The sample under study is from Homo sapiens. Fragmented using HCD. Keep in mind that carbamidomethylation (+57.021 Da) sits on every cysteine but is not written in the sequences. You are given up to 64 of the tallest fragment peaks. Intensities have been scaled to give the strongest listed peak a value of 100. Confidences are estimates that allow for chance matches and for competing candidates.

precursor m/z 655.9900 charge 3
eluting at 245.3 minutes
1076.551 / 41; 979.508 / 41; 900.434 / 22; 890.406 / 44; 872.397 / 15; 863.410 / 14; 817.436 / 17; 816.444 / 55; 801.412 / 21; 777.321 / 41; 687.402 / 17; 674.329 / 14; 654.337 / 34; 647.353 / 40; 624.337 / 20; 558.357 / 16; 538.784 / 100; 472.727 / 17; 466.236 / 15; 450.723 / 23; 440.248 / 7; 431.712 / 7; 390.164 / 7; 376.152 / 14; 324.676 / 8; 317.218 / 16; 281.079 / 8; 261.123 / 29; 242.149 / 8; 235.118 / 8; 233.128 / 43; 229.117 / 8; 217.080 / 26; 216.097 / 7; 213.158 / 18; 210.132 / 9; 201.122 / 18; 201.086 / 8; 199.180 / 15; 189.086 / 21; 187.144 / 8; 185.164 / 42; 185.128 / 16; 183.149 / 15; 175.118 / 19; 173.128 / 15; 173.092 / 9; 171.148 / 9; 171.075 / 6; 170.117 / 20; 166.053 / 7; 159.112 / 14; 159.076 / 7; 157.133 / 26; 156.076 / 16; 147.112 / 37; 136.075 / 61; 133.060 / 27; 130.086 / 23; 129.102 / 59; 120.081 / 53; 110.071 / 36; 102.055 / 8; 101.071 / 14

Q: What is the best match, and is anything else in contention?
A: SESEKDTLPYEELQGLK [confident, 99%]

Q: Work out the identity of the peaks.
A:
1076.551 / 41 y9; 979.508 / 41 y8; 900.434 / 22 unknown; 890.406 / 44 b8; 872.397 / 15 b8-18; 863.410 / 14 unknown; 817.436 / 17 unknown; 816.444 / 55 y7; 801.412 / 21 unknown; 777.321 / 41 b7; 687.402 / 17 y6; 674.329 / 14 unknown; 654.337 / 34 unknown; 647.353 / 40 unknown; 624.337 / 20 unknown; 558.357 / 16 y5; 538.784 / 100 y9(2+); 472.727 / 17 unknown; 466.236 / 15 unknown; 450.723 / 23 unknown; 440.248 / 7 unknown; 431.712 / 7 unknown; 390.164 / 7 int(PYE); 376.152 / 14 unknown; 324.676 / 8 unknown; 317.218 / 16 y3; 281.079 / 8 unknown; 261.123 / 29 unknown; 242.149 / 8 unknown; 235.118 / 8 unknown; 233.128 / 43 unknown; 229.117 / 8 unknown; 217.080 / 26 b2; 216.097 / 7 unknown; 213.158 / 18 unknown; 210.132 / 9 unknown; 201.122 / 18 unknown; 201.086 / 8 unknown; 199.180 / 15 unknown; 189.086 / 21 a2; 187.144 / 8 unknown; 185.164 / 42 unknown; 185.128 / 16 unknown; 183.149 / 15 unknown; 175.118 / 19 unknown; 173.128 / 15 unknown; 173.092 / 9 unknown; 171.148 / 9 unknown; 171.075 / 6 unknown; 170.117 / 20 unknown; 166.053 / 7 unknown; 159.112 / 14 y3(2+); 159.076 / 7 unknown; 157.133 / 26 unknown; 156.076 / 16 unknown; 147.112 / 37 y1; 136.075 / 61 imm. Y; 133.060 / 27 unknown; 130.086 / 23 y1-17; 129.102 / 59 y1-18; 120.081 / 53 unknown; 110.071 / 36 unknown; 102.055 / 8 imm. E; 101.071 / 14 imm. Q

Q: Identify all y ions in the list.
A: y1, y3, y5, y6, y7, y8 and y9.

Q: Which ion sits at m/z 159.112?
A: m/z 159.112 represents y3(2+), namely the last 3 residues (GLK), charge 2+.

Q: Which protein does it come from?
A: Serine/threonine-protein kinase Nek9 (NEK9, Q8TD19), residues 836 to 852.